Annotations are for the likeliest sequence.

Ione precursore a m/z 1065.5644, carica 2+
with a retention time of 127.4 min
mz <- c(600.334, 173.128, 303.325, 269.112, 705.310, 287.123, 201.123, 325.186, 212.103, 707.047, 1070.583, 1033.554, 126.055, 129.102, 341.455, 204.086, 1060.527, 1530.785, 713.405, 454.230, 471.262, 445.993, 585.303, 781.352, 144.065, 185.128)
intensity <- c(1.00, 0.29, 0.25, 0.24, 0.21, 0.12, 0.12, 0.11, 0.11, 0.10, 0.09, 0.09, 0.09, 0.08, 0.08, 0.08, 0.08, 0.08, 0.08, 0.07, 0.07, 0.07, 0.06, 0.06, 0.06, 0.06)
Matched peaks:
- 129.102: y1-18
- 185.128: b2
- 212.103: internal NP
- 325.186: internal IPN
- 454.230: internal PNIE
- 471.262: internal PM(+15.99)LI
- 600.334: y5
- 705.310: b6
- 1033.554: parent-64^2
- 1060.527: b9
- 1070.583: y9
- 1530.785: b13
Best match: LAEEFDIKNPM(+15.99)LIPNIEK
Estimated confidence: very likely, 90%
Close rivals: none close
PTMs: oxidation on M11
Precursor mass error: +3.0 ppm
Share of listed intensity explained: 55%
Backbone bonds with an ion: 4 of 17
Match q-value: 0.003
Neutral mass: 2129.114 Da
Residues whose order the peaks leave open: L1-A2, E3-D6, I7-N9, P10-I13, P14-K18

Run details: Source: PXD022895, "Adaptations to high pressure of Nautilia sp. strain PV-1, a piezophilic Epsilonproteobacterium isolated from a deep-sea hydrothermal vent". Derived from Nautilia sp. PV-1. Recorded for this sample: strain: PV-1; material: cells; genome: NZ_CP026530. Enzyme used for proteolysis: trypsin. Tandem mass spectra were obtained on Q Exactive HF.